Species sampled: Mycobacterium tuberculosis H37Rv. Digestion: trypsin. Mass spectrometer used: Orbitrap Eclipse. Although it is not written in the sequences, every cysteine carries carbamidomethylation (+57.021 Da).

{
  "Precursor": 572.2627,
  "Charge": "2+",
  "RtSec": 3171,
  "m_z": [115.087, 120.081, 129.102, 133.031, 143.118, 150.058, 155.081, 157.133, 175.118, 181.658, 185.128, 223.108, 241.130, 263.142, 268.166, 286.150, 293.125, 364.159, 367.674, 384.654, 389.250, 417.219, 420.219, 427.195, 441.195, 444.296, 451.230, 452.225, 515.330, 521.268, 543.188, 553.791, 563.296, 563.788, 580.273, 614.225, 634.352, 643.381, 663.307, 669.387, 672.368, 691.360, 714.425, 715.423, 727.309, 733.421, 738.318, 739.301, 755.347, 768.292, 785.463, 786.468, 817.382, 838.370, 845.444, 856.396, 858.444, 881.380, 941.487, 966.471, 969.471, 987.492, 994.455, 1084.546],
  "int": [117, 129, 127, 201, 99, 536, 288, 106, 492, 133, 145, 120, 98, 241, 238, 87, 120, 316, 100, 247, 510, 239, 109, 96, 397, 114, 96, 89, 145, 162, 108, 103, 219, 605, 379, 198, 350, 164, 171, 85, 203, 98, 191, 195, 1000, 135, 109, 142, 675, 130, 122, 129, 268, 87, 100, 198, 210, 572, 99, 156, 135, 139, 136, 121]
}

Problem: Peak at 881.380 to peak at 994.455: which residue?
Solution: The spacing of 113.075 matches leucine or isoleucine (L/I), whose residue mass is 113.084.

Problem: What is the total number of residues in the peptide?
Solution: It has 10 residues.

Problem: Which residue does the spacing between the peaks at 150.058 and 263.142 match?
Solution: That is a gap of 113.084, so it matches leucine or isoleucine (L/I) (residue mass 113.084).

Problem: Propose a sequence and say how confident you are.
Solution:
* IAEHEM(+15.99)PGLM (very strong, 99%)

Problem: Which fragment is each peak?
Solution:
y1+: 150.058
a2+: 157.133
b2+: 185.128
y2+: 263.142
int(PGL): 268.166
b6++: 364.159
y4+: 417.219
b8++: 441.195
b4+: 451.230
int(EHEM(+15.99)): 543.188
b5+: 580.273
b6-CH4SO+: 663.307
b6+: 727.309
b8-CH4SO+: 817.382
b8+: 881.380
a9+: 966.471
b9+: 994.455